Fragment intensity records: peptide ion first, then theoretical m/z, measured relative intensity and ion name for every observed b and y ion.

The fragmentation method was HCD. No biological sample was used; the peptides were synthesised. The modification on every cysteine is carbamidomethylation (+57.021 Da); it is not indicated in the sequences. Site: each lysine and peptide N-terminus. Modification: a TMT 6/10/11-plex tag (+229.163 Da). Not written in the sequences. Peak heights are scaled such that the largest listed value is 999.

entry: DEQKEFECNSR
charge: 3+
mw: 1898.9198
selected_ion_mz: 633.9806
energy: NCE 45
mz: [175.119, 262.151, 345.197, 376.194, 474.240, 480.282, 536.225, 544.803, 602.298, 618.337, 649.822, 665.267, 682.859, 762.874, 778.372, 812.336, 819.895, 863.411, 941.378]
intensity: [999, 270, 879, 170, 559, 370, 559, 689, 410, 220, 50, 190, 250, 50, 50, 430, 30, 70, 240]
assignment: ["y1", "y2", "b1", "y3", "b2", "b4^2", "y4", "b5^2", "b3", "b6^2", "y8^2", "y5", "b7^2", "b8^2", "y10^2", "y6", "b9^2", "b10^2", "y7"]

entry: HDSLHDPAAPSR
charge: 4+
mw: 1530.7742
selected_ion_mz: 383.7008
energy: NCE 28
mz: [175.119, 180.106, 215.624, 262.151, 273.815, 299.669, 312.158, 341.690, 344.508, 359.204, 368.187, 391.867, 410.219, 430.241, 467.733, 501.278, 516.259, 551.778, 587.296, 598.331, 682.372]
intensity: [90, 140, 20, 70, 60, 120, 310, 50, 220, 509, 80, 10, 120, 300, 999, 120, 130, 160, 20, 90, 30]
assignment: ["y1", "y3^2", "y4^2", "y2", "b5^3", "y6^2", "b6^3", "b4^2", "b7^3", "y3", "b8^3", "b9^3", "b5^2", "y4", "b6^2", "y5", "b7^2", "b8^2", "b9^2", "y6", "b4"]

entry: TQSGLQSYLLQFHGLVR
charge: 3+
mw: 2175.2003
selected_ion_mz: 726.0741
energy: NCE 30
mz: [175.119, 274.187, 291.180, 331.218, 364.714, 387.271, 428.743, 444.293, 459.276, 485.285, 541.827, 546.308, 581.352, 603.330, 623.359, 666.875, 716.414, 728.420, 730.904, 844.473, 856.479, 866.965, 895.475, 931.505, 952.017, 969.563, 1001.552, 1082.647, 1094.568, 1207.652, 1245.710, 1320.736, 1332.742, 1448.795, 1460.801, 1595.863]
intensity: [175, 75, 125, 25, 100, 50, 75, 425, 75, 250, 150, 75, 500, 549, 75, 75, 599, 749, 25, 350, 999, 75, 75, 549, 50, 974, 100, 475, 549, 350, 175, 150, 225, 75, 50, 50]
assignment: ["y1", "y2", "y5^2", "b1", "y6^2", "y3", "y7^2", "y4", "b2", "y8^2", "y9^2", "b3", "y5", "b4", "y10^2", "y11^2", "b5", "y6", "y12^2", "b6", "y7", "b13^2", "b14^2", "b7", "b15^2", "y8", "b16^2", "y9", "b8", "b9", "y10", "b10", "y11", "b11", "y12", "b12"]

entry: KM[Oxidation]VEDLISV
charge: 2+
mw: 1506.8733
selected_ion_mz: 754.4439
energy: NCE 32
mz: [205.118, 318.202, 481.791, 539.304, 587.428, 595.846, 652.388, 695.904, 1077.601, 1190.686, 1303.770]
intensity: [110, 20, 60, 989, 30, 999, 779, 250, 30, 40, 10]
assignment: ["y2", "y3", "b4^2", "b5^2", "b1", "b6^2", "b7^2", "b8^2", "b5", "b6", "b7"]

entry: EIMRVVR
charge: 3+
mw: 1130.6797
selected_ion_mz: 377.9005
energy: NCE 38
mz: [175.119, 265.182, 274.187, 330.702, 359.213, 373.256, 380.223, 387.244, 429.757, 472.297, 603.337, 773.481]
intensity: [829, 40, 300, 60, 999, 460, 539, 360, 80, 599, 140, 30]
assignment: ["y1", "y4^2", "y2", "y5^2", "b1", "y3", "b4^2", "y6^2", "b5^2", "b2", "b3", "y6"]

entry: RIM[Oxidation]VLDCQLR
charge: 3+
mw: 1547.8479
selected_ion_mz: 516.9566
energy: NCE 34
mz: [175.119, 193.639, 250.181, 288.203, 288.650, 323.699, 346.163, 373.233, 386.271, 402.705, 416.262, 429.775, 487.289, 567.304, 576.292, 631.333, 687.875, 691.319, 804.403, 903.472]
intensity: [691, 128, 32, 74, 32, 64, 32, 53, 42, 53, 96, 64, 999, 255, 957, 361, 117, 701, 372, 85]
assignment: ["y1", "b1^2", "b2^2", "y2", "y4^2", "b3^2", "y5^2", "b4^2", "b1", "y6^2", "y3", "b5^2", "b6^2", "b7^2", "y4", "b8^2", "b9^2", "y5", "y6", "y7"]

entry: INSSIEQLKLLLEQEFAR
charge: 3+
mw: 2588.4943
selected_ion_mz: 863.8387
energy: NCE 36
mz: [175.119, 246.156, 343.254, 393.224, 457.297, 522.267, 544.329, 631.361, 650.326, 736.448, 738.443, 744.445, 779.368, 792.990, 794.985, 849.532, 859.014, 873.488, 892.452, 906.074, 923.535, 970.595, 980.077, 1001.547, 1005.536, 1023.593, 1034.625, 1067.109, 1099.146, 1114.631, 1118.620, 1124.131, 1172.680, 1208.199, 1475.878]
intensity: [260, 50, 999, 190, 70, 30, 50, 130, 210, 380, 130, 140, 110, 270, 80, 350, 150, 170, 190, 190, 80, 250, 70, 120, 190, 70, 90, 90, 230, 80, 230, 340, 100, 190, 60]
assignment: ["y1", "y2", "b1", "y3", "b2", "y4", "b3", "b4", "y5", "b9^2", "y10^2", "b5", "y6", "b10^2", "y11^2", "b11^2", "y12^2", "b6", "y7", "b12^2", "y13^2", "b13^2", "y14^2", "b7", "y8", "y15^2", "b14^2", "y16^2", "b15^2", "b8", "y9", "y17^2", "b16^2", "b17^2", "y10"]

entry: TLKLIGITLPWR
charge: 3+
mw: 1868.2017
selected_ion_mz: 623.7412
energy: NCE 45
mz: [175.119, 331.218, 361.198, 401.284, 444.302, 457.826, 458.251, 514.368, 542.878, 571.335, 599.420, 649.944, 672.383, 706.486, 713.461, 770.003, 785.467, 801.560, 842.488, 914.644, 955.572, 1068.656, 1084.749, 1197.833]
intensity: [999, 370, 40, 539, 180, 490, 390, 400, 939, 120, 340, 280, 150, 30, 80, 40, 70, 90, 430, 40, 270, 210, 80, 30]
assignment: ["y1", "b1", "y2", "b3^2", "b2", "b4^2", "y3", "b5^2", "b6^2", "y4", "b7^2", "b8^2", "y5", "b9^2", "y10^2", "y11^2", "y6", "b3", "y7", "b4", "y8", "y9", "b6", "b7"]

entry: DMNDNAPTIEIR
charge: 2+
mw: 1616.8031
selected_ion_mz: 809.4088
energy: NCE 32
mz: [175.119, 288.203, 345.197, 417.246, 476.238, 530.330, 590.281, 631.377, 705.307, 728.430, 799.467, 819.350, 890.388, 913.510, 987.440, 1028.537, 1088.488, 1142.580, 1201.572, 1273.620, 1330.615, 1443.699]
intensity: [519, 839, 450, 80, 140, 90, 140, 30, 819, 310, 140, 350, 769, 999, 30, 120, 160, 160, 110, 300, 300, 120]
assignment: ["y1", "y2", "b1", "y3", "b2", "y4", "b3", "y5", "b4", "y6", "y7", "b5", "b6", "y8", "b7", "y9", "b8", "y10", "b9", "y11", "b10", "b11"]

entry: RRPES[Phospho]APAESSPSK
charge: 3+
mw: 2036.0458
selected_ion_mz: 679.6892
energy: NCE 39
mz: [271.690, 280.684, 320.216, 376.276, 384.738, 386.271, 463.308, 468.237, 503.755, 516.282, 542.372, 560.361, 587.800, 652.322, 734.425, 768.468, 863.467, 934.504, 1031.557, 1102.594]
intensity: [70, 220, 20, 210, 599, 60, 160, 30, 40, 60, 120, 999, 50, 70, 360, 60, 140, 50, 300, 70]
assignment: ["b2^2", "y3^2", "b3^2", "y1", "b4^2", "b1", "y2", "b5^2", "b6^2", "y8^2", "b2", "y3", "b8^2", "b9^2", "y5", "b4", "y6", "y7", "y8", "y9"]

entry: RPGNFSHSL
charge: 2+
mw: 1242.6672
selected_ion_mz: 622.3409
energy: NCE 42
mz: [110.071, 132.102, 219.134, 327.698, 356.193, 386.271, 401.232, 443.225, 444.748, 513.278, 540.346, 556.794, 654.388, 801.457, 858.410, 888.489]
intensity: [999, 40, 50, 70, 100, 180, 60, 20, 230, 160, 20, 80, 70, 50, 60, 190]
assignment: ["immonium H", "y1", "y2", "b4^2", "y3", "b1", "b5^2", "y4", "b6^2", "b7^2", "b3", "b8^2", "b4", "b5", "y8", "b6"]

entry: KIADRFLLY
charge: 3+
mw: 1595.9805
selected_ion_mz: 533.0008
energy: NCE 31
mz: [182.081, 294.218, 295.165, 350.760, 386.278, 443.792, 521.842, 595.377, 651.919, 708.461, 711.419, 826.446, 886.576, 897.483, 1010.567]
intensity: [575, 450, 325, 275, 250, 999, 200, 150, 575, 474, 750, 125, 50, 325, 350]
assignment: ["y1", "b1^2", "y2", "b2^2", "b3^2", "b4^2", "b5^2", "b6^2", "b7^2", "b8^2", "y5", "y6", "b4", "y7", "y8"]